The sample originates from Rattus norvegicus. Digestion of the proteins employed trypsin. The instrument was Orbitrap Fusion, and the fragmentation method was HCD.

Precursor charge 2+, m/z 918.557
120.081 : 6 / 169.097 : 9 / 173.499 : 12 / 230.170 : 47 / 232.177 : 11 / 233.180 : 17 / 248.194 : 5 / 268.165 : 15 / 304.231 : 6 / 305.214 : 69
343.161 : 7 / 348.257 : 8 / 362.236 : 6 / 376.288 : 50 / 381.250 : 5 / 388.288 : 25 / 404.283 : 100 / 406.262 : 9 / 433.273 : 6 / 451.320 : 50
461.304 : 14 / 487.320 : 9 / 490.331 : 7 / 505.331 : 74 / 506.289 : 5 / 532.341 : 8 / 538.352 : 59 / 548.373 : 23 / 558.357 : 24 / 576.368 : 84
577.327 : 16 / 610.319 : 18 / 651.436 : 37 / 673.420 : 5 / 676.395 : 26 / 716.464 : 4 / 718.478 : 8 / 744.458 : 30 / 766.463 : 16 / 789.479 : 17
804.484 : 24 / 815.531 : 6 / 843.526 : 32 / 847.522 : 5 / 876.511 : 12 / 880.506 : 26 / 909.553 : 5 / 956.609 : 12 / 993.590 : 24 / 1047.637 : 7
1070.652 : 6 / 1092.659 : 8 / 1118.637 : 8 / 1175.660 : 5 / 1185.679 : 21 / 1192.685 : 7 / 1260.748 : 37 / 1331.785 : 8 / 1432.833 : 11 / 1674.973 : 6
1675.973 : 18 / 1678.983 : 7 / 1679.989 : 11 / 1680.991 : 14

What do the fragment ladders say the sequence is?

The precursor at m/z 918.557 with charge 2+ has a neutral mass of 1835.099 Da.

Stepping through the y ions from the C-terminus, beginning from water plus a proton (19.018):
y1 451.320: +432.302 = K(+304.21)
y2 538.352: +87.032 = S
y3 651.436: +113.084 = L/I
y4 766.463: +115.027 = D
y5 880.506: +114.043 = N
y6 993.590: +113.084 = L/I
y7 1092.659: +99.069 = V
y9 1260.748: +168.089 = a gap that may be A + P (this step gives no order)
y10 1331.785: +71.037 = A
y11 1432.833: +101.048 = T
Delta (MH+ - last y): 403.27 = V with the terminal +304.21

Starting from a proton (1.007), the b series reads from the N-terminus:
b1 404.283: +403.276 = V with the terminal +304.21
b2 505.331: +101.048 = T
b3 576.368: +71.037 = A
b4 673.420: +97.052 = P
b5 744.458: +71.038 = A
b6 843.526: +99.068 = V
b7 956.609: +113.083 = L/I
b8 1070.652: +114.043 = N
b9 1185.679: +115.027 = D
Subtracting water and the last b ion from MH+: 632.42 = an unresolved gap

The spectrum is assigned to [TMTpro]-VTAPAVLNDISK[TMTpro], calculated mass 1835.101 Da. These steps cannot tell L from I.

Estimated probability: 99%
Fragment matches:
b1 404.283
b3 576.368
b2 505.331
cleaved tag 305.214
y2 538.352
a1 376.288
y1 451.320
y9 1260.748
y3 651.436
b6 843.526
b5 744.458
y5 880.506
y6 993.590
b3-H2O 558.357
a3 548.373
b9 1185.679
internal-PAVLND 610.319
y4 766.463
internal-PAV 268.165
b7 956.609
y11 1432.833
internal-AP 169.097
b2-H2O 487.320
y7 1092.659
y10 1331.785
internal-LND 343.161
a6 815.531
b8 1070.652
precursor-H2O++ 909.553
internal-PAVL 381.250
b4 673.420
a5 716.464